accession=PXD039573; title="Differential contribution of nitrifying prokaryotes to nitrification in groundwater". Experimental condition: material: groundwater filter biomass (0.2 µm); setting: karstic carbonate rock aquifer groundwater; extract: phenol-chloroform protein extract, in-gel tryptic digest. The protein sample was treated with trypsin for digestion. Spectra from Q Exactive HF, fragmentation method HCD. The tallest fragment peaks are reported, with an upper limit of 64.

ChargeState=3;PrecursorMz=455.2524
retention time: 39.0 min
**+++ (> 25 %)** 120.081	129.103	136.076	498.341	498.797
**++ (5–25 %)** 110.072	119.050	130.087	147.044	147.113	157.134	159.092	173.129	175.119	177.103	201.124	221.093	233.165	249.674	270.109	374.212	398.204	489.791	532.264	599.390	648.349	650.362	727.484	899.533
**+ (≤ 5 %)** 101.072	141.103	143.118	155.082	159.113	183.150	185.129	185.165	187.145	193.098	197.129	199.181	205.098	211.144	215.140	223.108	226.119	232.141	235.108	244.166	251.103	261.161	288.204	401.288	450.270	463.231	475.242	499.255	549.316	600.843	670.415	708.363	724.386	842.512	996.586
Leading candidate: YGFPGDKTPIIR
Estimated confidence: very high, 99%
Formula: C64H98N16O17
Theoretical neutral mass: 1362.7296 Da
Precursor mass error: +4.2 ppm
Matched intensity: 60%
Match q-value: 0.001
Measured neutral mass: 1362.735 Da
Order taken from the database: none
Matched peaks:
* 120.081 = imm. F
* 136.076 = imm. Y
* 155.082 = internal PG
* 175.119 = y1
* 177.103 = internal GF-CO
* 183.150 = internal PI-CO
* 193.098 = a2
* 205.098 = internal GF
* 211.144 = internal PI
* 221.093 = b2
* 249.674 = y4^2
* 270.109 = internal PGD
* 288.204 = y2
* 398.204 = internal PGDK
* 401.288 = y3
* 450.270 = y8^2
* 489.791 = y9-H2O^2
* 498.341 = y4
* 498.797 = y9^2
* 499.255 = internal PGDKT
* 599.390 = y5
* 600.843 = y11^2
* 727.484 = y6
* 842.512 = y7
* 899.533 = y8
* 996.586 = y9